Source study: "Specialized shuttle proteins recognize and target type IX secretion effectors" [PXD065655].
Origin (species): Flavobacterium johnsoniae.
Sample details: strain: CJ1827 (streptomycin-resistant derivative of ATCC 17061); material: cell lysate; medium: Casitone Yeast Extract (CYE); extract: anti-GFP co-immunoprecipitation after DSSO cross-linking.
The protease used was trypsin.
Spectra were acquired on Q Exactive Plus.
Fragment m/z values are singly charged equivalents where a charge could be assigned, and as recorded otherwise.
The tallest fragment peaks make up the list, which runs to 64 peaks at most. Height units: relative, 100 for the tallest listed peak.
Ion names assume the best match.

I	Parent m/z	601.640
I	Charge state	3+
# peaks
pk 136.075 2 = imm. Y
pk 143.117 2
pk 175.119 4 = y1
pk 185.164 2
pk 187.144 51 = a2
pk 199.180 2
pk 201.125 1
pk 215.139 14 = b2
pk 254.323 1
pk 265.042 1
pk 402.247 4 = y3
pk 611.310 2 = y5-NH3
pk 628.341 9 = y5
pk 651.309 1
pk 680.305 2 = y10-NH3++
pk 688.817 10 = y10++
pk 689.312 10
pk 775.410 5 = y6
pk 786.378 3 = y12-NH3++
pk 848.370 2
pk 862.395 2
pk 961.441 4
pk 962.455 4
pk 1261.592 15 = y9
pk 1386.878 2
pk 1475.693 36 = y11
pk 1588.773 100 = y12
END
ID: TIIVDE(cam)HYFPEINR
Probability: 35%
Alternative assignments: TIIVDEH(cam)YFPEINR [20%]; TIIVD(cam)EHYFPEINR [15%]